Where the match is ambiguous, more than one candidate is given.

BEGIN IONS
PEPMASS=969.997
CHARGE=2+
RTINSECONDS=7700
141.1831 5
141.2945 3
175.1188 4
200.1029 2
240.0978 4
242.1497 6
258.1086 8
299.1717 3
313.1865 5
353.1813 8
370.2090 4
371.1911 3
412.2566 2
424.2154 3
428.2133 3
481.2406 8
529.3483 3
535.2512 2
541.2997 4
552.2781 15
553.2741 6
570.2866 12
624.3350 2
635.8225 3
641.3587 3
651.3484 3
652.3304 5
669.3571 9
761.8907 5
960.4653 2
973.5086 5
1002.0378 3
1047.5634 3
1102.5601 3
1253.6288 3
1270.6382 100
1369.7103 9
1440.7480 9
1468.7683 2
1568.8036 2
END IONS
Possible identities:
1) EQLQAVPAESNQDLLQR (99%)
PTMs: none
Peak identities: [(175.1188, "y1"), (200.1029, "QA internal"), (240.0978, "b2-H2O"), (242.1497, "QL internal"), (258.1086, "b2"), (299.1717, "QAV internal"), (313.1865, "LQA internal"), (353.1813, "b3-H2O"), (370.2090, "QLQ internal"), (371.1911, "b3"), (412.2566, "LQAV internal"), (481.2406, "b4-H2O"), (529.3483, "y4"), (552.2781, "b5-H2O"), (570.2866, "b5"), (635.8225, "y11++"), (641.3587, "a6"), (651.3484, "b6-H2O"), (652.3304, "b6-NH3"), (669.3571, "b6"), (973.5086, "y8"), (1102.5601, "y9"), (1270.6382, "y11"), (1369.7103, "y12"), (1440.7480, "y13"), (1568.8036, "y14")]

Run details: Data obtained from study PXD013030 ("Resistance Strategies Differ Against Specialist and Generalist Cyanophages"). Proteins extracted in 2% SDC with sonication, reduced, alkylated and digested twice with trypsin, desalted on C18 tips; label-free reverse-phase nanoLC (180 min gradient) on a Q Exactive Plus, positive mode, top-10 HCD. The sample: organism: Synechococcus; treatment: uninfected. The protease here was trypsin. The fragmentation method was HCD.